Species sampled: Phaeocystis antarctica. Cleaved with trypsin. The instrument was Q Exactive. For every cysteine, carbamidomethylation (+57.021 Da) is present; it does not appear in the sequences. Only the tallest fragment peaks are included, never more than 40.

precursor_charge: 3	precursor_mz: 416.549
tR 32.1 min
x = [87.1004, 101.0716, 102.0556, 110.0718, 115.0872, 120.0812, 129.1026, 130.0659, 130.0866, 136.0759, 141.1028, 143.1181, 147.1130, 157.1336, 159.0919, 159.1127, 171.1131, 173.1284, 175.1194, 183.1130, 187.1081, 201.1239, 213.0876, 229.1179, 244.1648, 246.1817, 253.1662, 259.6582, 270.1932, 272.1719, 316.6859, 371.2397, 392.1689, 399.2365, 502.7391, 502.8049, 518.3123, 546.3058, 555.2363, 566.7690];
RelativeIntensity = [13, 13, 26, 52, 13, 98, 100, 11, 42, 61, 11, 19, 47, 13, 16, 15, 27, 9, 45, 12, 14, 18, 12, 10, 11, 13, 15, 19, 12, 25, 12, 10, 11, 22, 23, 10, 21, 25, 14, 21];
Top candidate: LREFPDDEVK - near certain
Theoretical neutral mass: 1246.6194 Da | Explained intensity: 45% | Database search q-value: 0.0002 | Source protein: Photosystem II reaction center Psb28 protein (PANT1444_LOCUS13724, A0A7S0EVK7) | Residues: 142-151 | Protein's organism: Phaeocystis antarctica | Neutral mass: 1246.625 Da | Residues whose order the peaks leave open: L1-R2, P5-E8
Fragment matches: imm E (102.0556), imm F (120.0812), y1-18 (129.1026), y1-17 (130.0866), y1 (147.1130), y2 (246.1817), b2-17 (253.1662), b2 (270.1932), a3 (371.2397), b3 (399.2365), a4 (518.3123), b4 (546.3058)